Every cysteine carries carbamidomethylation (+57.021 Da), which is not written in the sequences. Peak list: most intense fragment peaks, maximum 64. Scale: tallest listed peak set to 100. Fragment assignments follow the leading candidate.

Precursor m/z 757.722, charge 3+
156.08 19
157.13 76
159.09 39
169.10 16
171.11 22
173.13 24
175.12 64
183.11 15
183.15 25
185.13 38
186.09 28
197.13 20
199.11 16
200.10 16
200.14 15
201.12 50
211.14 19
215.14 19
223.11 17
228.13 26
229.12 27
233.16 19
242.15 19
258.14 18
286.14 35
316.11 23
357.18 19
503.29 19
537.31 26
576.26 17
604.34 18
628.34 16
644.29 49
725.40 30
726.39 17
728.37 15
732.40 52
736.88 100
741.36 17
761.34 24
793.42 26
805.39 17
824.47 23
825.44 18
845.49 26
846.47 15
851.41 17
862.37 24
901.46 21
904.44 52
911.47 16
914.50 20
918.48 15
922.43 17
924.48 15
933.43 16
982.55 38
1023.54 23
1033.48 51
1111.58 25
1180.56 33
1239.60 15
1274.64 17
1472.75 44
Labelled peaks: {"157.13": "a2", "175.12": "y1", "185.13": "b2", "242.15": "b3", "286.14": "internal LGD", "357.18": "b4", "604.34": "y6", "728.37": "y13-NH3^2+", "732.40": "y7", "736.88": "y13^2+", "741.36": "internal PTYEHI", "793.42": "y14^2+", "901.46": "y16^2+", "982.55": "y9", "1111.58": "y10", "1274.64": "y11", "1472.75": "y13"}
Candidates:
* ALGDLTDLPTYEHIQAALSSR 0.99
Modifications: none
Molecular formula: C99H159N27O34
Calculated monoisotopic mass: 2270.1543 Da
Bond coverage: 12 of 20
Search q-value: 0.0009
Species: Mus musculus
Specificity: one end was not made by the enzyme
Residues whose order the peaks leave open: A1-L2, T6-D7, P9-T10, H13-I14, A16-S20

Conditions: Sampled organism(s): Mus musculus. Experimental condition: genotype: wild type. The digest was prepared with trypsin. Precursors were fragmented using HCD; instrument: Q Exactive Plus.